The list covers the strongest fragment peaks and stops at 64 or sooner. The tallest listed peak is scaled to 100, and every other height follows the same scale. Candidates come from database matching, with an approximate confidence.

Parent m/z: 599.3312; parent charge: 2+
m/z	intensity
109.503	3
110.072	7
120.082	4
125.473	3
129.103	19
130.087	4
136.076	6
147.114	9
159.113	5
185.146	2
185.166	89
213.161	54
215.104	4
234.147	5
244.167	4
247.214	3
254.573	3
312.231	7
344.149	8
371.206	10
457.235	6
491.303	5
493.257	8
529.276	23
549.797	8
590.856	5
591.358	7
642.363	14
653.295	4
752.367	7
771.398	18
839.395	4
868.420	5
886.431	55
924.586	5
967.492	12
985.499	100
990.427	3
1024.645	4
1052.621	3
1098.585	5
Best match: VIVDEIGTHSK
Posterior probability: 99%
Mods: none
Elemental formula: C52H88N14O18
Calculated monoisotopic mass: 1196.6401 Da
Cleavages seen: 9 of 10
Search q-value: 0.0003
From protein: Heterodisulfide reductase subunit E (C3Y92_17690, A0A4P6HNY6)
Position in protein: 211-221
Measured neutral mass: 1196.648 Da
Peak labels:
H immonium 110.072
y1-H2O 129.103
y1-NH3 130.087
y1 147.114
a2 185.166
b2 213.161
internal-VD 215.104
y2 234.147
b3 312.231
internal-VDE 344.149
y3 371.206
internal-IVDE 457.235
y9(2+) 493.257
y5 529.276
y10(2+) 549.797
y6 642.363
y7 771.398
y8-H2O 868.420
y8 886.431
y9-H2O 967.492
y9 985.499
y10 1098.585

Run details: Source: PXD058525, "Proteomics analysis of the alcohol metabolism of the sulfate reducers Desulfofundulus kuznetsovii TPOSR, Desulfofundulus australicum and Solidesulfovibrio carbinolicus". Conditions of this sample: material: cells; genotype: wild type; treatment: electron donor: methanol; dose: 20 mM; medium: sulfate basal medium with cobalt and vitamin B12; time: mid-exponential phase. The proteins were cleaved with trypsin. Setup: Orbitrap Exploris 480, HCD.